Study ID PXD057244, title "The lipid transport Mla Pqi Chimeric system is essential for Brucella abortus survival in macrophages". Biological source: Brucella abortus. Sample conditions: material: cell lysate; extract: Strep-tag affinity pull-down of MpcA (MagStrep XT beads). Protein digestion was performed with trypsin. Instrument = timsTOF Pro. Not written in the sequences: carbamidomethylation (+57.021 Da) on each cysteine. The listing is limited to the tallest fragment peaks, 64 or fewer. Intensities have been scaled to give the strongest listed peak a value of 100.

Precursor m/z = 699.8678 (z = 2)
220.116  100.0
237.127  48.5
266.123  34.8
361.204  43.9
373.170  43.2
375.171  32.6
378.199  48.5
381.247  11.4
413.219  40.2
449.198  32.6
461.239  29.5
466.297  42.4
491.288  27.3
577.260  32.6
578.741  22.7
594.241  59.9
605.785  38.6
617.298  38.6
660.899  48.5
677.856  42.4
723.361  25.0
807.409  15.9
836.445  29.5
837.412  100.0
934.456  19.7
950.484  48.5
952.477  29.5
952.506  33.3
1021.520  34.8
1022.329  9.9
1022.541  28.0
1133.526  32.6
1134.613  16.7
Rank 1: TYLALGGVYAQDK
Confidence: secure, 99%
PTMs: none; Formula: C64H99N15O20; Precursor error: +1.4 ppm; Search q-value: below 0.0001; Protein's organism: Brucella abortus; Measured neutral mass: 1397.721 Da
What each peak is:
220.116  100.0 <unknown>
237.127  48.5 <unknown>
266.123  34.8 <unknown>
361.204  43.9 <unknown>
373.170  43.2 <y3-NH3>
375.171  32.6 <unknown>
378.199  48.5 <b3>
381.247  11.4 <unknown>
413.219  40.2 <unknown>
449.198  32.6 <unknown>
461.239  29.5 <y4>
466.297  42.4 <unknown>
491.288  27.3 <unknown>
577.260  32.6 <unknown>
578.741  22.7 <unknown>
594.241  59.9 <unknown>
605.785  38.6 <unknown>
617.298  38.6 <unknown>
660.899  48.5 <unknown>
677.856  42.4 <unknown>
723.361  25.0 <y6>
807.409  15.9 <unknown>
836.445  29.5 <unknown>
837.412  100.0 <y8>
934.456  19.7 <unknown>
950.484  48.5 <y9>
952.477  29.5 <unknown>
952.506  33.3 <unknown>
1021.520  34.8 <y10>
1022.329  9.9 <unknown>
1022.541  28.0 <unknown>
1133.526  32.6 <unknown>
1134.613  16.7 <y11>